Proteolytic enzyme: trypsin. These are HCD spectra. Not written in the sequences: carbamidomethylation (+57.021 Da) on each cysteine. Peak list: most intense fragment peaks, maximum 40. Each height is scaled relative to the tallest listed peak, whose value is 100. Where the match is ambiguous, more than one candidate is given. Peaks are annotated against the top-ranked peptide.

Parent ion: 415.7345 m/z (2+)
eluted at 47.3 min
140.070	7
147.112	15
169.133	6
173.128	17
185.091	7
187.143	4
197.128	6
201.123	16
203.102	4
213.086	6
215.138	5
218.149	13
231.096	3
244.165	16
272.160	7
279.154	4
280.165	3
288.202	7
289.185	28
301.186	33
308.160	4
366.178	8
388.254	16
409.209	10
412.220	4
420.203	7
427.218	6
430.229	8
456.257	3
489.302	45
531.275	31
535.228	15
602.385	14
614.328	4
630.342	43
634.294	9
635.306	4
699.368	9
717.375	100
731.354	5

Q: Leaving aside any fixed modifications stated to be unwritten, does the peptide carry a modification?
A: None.

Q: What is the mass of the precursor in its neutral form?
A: Evaluating 2 × (m/z − 1.00728) gives 829.454 Da.

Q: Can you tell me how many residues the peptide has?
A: A total of 8 residues.

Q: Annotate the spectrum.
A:
147.112: y1
244.165: y2
301.186: y3
430.229: y4
531.275: y5
630.342: y6
717.375: y7
201.123: b2
412.220: y4-H2O
699.368: y7-H2O
173.128: a2
203.102: internal-TE-CO
213.086: internal-TE-H2O
231.096: internal-TE

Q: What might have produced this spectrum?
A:
1. ISVTEGPK (very strong)

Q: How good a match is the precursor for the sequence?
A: That is an error of -0.1 ppm, since the calculated m/z is 415.7345.

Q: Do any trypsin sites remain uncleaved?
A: None.